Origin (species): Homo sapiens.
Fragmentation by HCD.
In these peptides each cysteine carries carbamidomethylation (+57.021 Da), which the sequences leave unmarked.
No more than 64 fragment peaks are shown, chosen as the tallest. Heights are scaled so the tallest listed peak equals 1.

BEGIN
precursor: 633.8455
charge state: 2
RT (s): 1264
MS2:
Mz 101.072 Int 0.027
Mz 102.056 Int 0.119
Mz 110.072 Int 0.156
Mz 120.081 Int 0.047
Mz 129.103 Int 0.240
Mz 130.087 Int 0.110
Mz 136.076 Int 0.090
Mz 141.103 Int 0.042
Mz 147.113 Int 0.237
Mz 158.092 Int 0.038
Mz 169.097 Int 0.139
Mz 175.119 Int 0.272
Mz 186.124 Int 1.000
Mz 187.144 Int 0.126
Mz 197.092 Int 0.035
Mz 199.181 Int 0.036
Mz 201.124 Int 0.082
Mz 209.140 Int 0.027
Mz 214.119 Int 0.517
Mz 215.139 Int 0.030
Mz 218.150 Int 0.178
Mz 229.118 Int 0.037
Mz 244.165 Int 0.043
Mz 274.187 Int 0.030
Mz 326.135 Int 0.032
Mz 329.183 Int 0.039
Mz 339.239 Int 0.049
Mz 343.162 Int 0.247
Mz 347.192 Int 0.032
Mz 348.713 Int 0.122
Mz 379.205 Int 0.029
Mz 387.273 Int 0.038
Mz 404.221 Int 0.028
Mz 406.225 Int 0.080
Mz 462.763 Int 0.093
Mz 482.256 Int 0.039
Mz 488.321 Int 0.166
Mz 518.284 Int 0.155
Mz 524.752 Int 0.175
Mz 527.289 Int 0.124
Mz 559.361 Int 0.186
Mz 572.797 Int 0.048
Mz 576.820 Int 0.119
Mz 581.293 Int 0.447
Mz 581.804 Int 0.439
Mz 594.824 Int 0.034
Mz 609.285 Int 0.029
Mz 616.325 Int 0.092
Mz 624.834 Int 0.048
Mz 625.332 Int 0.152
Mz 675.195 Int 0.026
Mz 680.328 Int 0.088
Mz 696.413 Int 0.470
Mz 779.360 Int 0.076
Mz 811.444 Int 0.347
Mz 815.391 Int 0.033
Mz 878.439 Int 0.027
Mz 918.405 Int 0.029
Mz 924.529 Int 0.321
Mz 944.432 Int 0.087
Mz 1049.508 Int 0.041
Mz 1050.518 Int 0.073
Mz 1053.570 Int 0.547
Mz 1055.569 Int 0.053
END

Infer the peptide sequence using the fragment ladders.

Precursor: m/z 633.8455; charge: 2+; neutral mass: 1265.676 Da.

y ladder, starting at 19.018 for water plus a proton, read from the C-terminus:
y1 175.119: +156.101 = R
y2 274.187: +99.068 = V
y3 387.273: +113.086 = L/I
y4 488.321: +101.048 = T
y5 559.361: +71.040 = A
y6 696.413: +137.052 = H
y7 811.444: +115.031 = D
y8 924.529: +113.085 = L/I
y9 1053.570: +129.041 = E
Step from the last y ion to MH+: 213.11 = a gap that could be G + R, or N + V

Here is the b series, read from the N-terminus and starting from a proton (1.007):
b2 214.119: +213.112 = a gap that could be G + R, or N + V
b3 343.162: +129.043 = E
b? 779.360: +436.198 = residues left unassigned

Reading, N- to C-terminus: <gap 213.112>ELDHATLVR (unresolved stretches are given as masses). Each L may be isoleucine.

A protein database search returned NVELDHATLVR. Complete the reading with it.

NV weighs 213.111, for the gap of 213.112.
Its calculated mass is 1265.673 Da, and the precursor gives 1265.676.

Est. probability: 0.99
Fragment ions: immonium E (102.056) | immonium H (110.072) | y1-NH3 (158.092) | y1 (175.119) | a2 (186.124) | internal-TL-CO (187.144) | b2-NH3 (197.092) | internal-VE-CO (201.124) | b2 (214.119) | internal-TL (215.139) | internal-VE (229.118) | y2 (274.187) | b3-NH3 (326.135) | b3 (343.162) | y6(2+) (348.713) | y3 (387.273) | y7(2+) (406.225) | y8(2+) (462.763) | y4 (488.321) | y9-H2O(2+) (518.284) | y9(2+) (527.289) | y5 (559.361) | y10(2+) (576.820) | precursor-H2O(2+) (624.834) | precursor-NH3(2+) (625.332) | y6 (696.413) | b7 (779.360) | y7 (811.444) | y8 (924.529) | y9 (1053.570)